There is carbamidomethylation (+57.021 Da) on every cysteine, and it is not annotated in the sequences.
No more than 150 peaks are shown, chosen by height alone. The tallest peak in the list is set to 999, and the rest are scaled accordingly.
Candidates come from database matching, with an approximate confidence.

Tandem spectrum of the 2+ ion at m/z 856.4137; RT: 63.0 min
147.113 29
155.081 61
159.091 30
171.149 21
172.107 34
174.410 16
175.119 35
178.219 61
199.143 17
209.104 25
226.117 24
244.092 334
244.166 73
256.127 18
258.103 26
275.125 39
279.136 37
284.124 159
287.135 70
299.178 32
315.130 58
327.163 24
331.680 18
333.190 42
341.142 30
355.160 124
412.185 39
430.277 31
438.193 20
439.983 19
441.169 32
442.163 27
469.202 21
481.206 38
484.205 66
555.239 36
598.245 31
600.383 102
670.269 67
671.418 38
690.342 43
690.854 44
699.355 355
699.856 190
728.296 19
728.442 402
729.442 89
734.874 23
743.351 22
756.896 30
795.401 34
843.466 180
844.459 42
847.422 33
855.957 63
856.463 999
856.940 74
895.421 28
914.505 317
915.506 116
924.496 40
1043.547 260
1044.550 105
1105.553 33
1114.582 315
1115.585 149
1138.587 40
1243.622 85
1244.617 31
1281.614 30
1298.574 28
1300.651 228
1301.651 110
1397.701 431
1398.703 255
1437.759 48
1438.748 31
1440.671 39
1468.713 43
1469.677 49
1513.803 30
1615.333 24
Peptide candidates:
  AGDAPGEAEADGAGLQLR(+14.02) - more likely than not, 65%
Observed mass: 1710.813 Da
Peak assignments: internal PG 155.081, y1-17 172.107, internal APG 226.117, b3 244.092, internal DAP 284.124, a4 287.135, b4 315.130, internal APGE 355.160, b5 412.185, y3 430.277, b6 469.202, internal PGEAE 484.205, internal PGEAEA 555.239, b7 598.245, y5 600.383, y6 671.418, y14-18^2+ 690.342, y14^2+ 699.355, y14^2+ 13C 699.856, y7 728.442, y7 13C 729.442, y15^2+ 734.874, y8 843.466, y9 914.505, y9 13C 915.506, y10 1043.547, y10 13C 1044.550, y11 1114.582, y11 13C 1115.585, y12 1243.622, y12 13C 1244.617, y13 1300.651, y13 13C 1301.651, y14 1397.701, y14 13C 1398.703

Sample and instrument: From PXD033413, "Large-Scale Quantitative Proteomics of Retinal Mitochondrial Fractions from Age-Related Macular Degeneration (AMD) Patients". The biological source of the sample is Homo sapiens. Sample conditions: material: retinal pigment epithelium, organelle-enriched fraction; clinical group: early AMD (Minnesota Grading System stage 2). Protease for the digest: trypsin. The instrument used was Orbitrap Fusion Lumos.